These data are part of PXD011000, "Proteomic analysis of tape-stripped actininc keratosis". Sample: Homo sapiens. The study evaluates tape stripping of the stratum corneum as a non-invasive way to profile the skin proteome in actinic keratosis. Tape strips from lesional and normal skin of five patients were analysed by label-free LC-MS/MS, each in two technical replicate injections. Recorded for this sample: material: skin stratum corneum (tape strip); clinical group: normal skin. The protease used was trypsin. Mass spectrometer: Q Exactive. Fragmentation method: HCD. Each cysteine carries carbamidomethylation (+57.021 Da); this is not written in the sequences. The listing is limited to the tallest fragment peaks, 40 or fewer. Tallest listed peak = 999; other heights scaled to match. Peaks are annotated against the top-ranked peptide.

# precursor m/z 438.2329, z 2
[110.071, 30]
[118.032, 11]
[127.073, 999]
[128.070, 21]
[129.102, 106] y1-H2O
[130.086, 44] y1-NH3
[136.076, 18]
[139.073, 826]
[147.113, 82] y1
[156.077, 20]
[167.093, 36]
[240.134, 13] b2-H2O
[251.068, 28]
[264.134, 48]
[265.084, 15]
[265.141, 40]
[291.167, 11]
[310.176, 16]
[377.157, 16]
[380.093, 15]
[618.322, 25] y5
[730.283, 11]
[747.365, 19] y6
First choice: KENNKDK (fairly confident, 90%)
Modified residues: none
Molecular formula: C35H62N12O14
Calculated monoisotopic mass: 874.4508 Da
Precursor mass error: +0.5 ppm
Bonds covered: 3 of 6
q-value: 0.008